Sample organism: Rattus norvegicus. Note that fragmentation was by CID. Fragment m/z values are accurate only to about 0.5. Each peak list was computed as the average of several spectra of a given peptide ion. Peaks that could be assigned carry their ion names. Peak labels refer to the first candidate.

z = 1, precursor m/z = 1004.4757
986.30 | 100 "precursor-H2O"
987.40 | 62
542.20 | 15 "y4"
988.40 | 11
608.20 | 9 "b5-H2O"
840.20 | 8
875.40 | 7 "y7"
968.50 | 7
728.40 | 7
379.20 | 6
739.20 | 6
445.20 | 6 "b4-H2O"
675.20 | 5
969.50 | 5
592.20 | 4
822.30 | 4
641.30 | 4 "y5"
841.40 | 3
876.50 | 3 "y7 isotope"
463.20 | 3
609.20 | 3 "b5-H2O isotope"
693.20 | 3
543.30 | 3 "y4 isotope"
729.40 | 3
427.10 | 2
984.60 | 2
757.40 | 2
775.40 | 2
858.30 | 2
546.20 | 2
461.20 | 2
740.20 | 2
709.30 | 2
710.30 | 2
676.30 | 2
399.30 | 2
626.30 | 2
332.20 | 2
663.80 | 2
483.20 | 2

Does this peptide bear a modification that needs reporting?
No, there is none to report.

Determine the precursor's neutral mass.
A neutral mass of 1003.468 Da follows from (m/z − 1.00728) × 1.

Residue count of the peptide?
The peptide is 8 residues long.

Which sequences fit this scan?
EFSVYMTK
Confidence in the match: 0.99